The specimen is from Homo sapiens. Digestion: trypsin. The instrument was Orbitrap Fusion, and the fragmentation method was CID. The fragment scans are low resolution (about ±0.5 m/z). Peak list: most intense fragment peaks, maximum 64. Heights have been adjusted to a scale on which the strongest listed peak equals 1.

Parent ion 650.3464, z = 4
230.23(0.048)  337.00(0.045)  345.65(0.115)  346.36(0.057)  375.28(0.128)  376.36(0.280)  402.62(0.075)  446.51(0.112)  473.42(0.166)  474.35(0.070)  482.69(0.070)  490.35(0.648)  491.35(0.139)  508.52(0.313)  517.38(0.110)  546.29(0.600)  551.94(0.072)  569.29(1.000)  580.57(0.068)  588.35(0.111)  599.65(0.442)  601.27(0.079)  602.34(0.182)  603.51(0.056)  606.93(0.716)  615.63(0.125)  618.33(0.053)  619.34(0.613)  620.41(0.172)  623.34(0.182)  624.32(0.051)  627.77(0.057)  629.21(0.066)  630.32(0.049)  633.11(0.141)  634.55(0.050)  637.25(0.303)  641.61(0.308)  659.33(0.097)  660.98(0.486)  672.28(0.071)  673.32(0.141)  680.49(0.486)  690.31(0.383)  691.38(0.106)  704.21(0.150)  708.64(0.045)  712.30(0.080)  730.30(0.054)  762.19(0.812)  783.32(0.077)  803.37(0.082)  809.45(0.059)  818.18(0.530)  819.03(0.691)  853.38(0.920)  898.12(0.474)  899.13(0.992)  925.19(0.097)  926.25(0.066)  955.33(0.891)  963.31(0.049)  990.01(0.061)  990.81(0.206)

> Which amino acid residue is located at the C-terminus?
That is lysine (K).

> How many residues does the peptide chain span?
Length: 16 residues.

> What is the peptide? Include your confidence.
(+229.16)-VDK(+229.16)NDEAEYIC(+57.02)IAENK(+229.16), probability 0.99

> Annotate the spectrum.
376.36 (y1), 490.35 (y2), 619.34 (y3), 690.31 (y4), 345.65 (y4++), 803.37 (y5), 580.57 (b6++), 680.49 (b8++), 762.19 (b9++), 955.33 (b12++), 990.81 (b13++), 601.27 (y3-H2O), 602.34 (y3-NH3), 673.32 (y4-NH3), 809.45 (b10-H2O++), 473.42 (y2-NH3 or y6-H2O++), 491.35 (y2 13C), 603.51 (y3-NH3 13C), 691.38 (y4 13C)

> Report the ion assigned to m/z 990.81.
The ion observed at m/z 990.81 is b13++. It represents the first 13 residues (VDKNDEAEYICIA), charge 2+.